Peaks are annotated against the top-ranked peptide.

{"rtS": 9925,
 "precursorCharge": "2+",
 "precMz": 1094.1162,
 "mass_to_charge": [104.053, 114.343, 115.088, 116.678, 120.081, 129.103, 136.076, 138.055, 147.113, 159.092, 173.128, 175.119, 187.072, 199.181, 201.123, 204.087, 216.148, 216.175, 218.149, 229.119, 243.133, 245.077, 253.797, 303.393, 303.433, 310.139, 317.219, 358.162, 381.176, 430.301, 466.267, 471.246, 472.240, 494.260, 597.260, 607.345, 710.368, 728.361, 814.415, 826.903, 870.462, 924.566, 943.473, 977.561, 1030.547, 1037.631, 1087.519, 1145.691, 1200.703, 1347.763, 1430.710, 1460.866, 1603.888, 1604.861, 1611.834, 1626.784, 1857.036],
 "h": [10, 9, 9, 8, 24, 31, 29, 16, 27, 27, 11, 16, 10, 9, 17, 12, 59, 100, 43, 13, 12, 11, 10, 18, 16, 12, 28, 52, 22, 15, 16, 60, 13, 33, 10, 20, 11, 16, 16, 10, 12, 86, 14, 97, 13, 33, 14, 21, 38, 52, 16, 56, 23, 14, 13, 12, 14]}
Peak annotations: y1+ = 147.113, y2+ = 218.149, y3+ = 317.219, y4+ = 430.301, y10+ = 1145.691, y14+ = 1603.888, b2+ = 229.119, b3+ = 358.162, b4+ = 471.246, b8+ = 943.473, b12+ = 1430.710, y1-H2O+ = 129.103, b14-NH3++ = 814.415, b15-H2O++ = 870.462, a2+ = 201.123, M immonium = 104.053
Possible sequences:
1. IDELIEETVKEMITLLVAK - 99%
Elemental formula: C98H171N21O32S
Calculated monoisotopic mass: 2186.2120 Da
Mass error: +2.7 ppm
Matched intensity: 28%
Bonds covered: 11 of 18
Source protein: Calcium-dependent secretion activator 1 (CADPS, Q9ULU8)
Residues: 1166-1184
Residues the ladder does not order: I1-D2, E6-T8, K10-M12, I13-L15

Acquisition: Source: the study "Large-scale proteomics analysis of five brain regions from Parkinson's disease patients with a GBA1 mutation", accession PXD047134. The biological source of the sample is Homo sapiens. Experimental condition: material: brain tissue; clinical group: idiopathic Parkinson's disease. Peptides were produced with trypsin as the protease. MS instrument: Q Exactive HF | fragmentation: HCD.